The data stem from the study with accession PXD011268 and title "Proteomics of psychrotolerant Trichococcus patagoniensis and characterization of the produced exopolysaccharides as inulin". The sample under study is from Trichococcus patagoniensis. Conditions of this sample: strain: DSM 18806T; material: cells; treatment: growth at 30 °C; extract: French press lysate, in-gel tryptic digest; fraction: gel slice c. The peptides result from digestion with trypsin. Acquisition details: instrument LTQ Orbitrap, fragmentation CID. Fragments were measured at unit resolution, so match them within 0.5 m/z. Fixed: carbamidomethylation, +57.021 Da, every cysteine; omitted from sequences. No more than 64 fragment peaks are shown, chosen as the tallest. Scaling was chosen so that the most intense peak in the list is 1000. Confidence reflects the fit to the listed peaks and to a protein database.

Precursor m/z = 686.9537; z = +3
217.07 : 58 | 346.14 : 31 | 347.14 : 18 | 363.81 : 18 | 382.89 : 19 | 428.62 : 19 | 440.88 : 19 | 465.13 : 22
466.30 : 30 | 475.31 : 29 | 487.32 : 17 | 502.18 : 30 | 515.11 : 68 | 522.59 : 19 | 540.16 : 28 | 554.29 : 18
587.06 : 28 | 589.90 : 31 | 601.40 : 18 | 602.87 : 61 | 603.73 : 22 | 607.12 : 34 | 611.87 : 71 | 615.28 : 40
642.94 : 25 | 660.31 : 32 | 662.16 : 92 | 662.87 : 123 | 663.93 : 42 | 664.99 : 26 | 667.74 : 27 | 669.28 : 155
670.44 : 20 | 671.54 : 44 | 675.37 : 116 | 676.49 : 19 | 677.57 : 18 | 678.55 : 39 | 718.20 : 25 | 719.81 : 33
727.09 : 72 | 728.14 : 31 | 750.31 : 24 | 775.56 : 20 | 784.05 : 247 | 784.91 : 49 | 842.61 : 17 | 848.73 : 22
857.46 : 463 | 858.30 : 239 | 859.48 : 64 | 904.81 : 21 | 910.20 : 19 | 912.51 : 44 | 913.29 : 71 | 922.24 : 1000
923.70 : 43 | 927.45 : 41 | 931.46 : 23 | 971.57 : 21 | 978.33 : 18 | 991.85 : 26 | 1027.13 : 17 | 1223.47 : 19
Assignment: SEEFNETYEGFENHNGR - 99%
Mods: none | Calculated mass: 2057.8351 Da | Bond coverage: 5 of 16 | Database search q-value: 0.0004 | Source protein: Lipid II isoglutaminyl synthase (glutamine-hydrolyzing) subunit GatD (gatD, A0A2T5IN61) | Residues: 137-153 | Organism: Trichococcus patagoniensis | Observed mass: 2057.839 Da
Annotation:
611.87 → y10++
662.16 → y11++
727.09 → y12++
784.05 → y13++
922.24 → y15++
217.07 → b2
607.12 → b5
857.46 → y14++ or b14++